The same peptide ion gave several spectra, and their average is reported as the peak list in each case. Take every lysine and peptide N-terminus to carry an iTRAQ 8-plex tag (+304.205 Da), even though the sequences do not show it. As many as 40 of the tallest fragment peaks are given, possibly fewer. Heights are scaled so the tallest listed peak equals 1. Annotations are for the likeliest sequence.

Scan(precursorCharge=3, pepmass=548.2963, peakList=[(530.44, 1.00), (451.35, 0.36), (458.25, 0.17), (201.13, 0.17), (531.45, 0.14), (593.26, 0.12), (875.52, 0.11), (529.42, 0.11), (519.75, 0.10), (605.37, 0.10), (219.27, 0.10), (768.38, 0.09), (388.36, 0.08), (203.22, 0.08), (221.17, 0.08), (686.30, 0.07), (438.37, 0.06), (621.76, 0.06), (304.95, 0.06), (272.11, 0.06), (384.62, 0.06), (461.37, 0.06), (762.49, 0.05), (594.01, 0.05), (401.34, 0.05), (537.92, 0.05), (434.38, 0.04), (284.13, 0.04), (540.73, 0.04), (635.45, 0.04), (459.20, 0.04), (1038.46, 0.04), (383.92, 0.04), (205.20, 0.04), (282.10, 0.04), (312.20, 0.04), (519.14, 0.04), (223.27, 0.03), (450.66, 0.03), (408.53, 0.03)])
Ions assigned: 272.11 = y2 +PR; 401.34 = y3 +E; 201.13 = y3 2+; 458.25 = y4 +G; 605.37 = y5 +F; 768.38 = y6 +Y; 384.62 = y6 2+; 434.38 = b1 +E; 762.49 = b5; 875.52 = b6 +I; 438.37 = b6 2+; 1038.46 = b7 +Y; 519.75 = b7 2+; 593.26 = b8 2+ +F; 621.76 = b9 2+ +G; 686.30 = b10 2+ +E; 529.42 = b2-H2O; 459.20 = y4 iso1
Call: ELTGGIYFGEPR
Match confidence: confident, 99%
Mods: only the fixed ones | Molecular formula: C68[13C]7H115N18[15N]O22 | Calculated monoisotopic mass: 1641.8669 Da | Bonds covered: 7 of 11

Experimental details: Derived from Arabidopsis thaliana. The peptide ions were fragmented by CID. The fragment scans are low resolution (about ±0.5 m/z).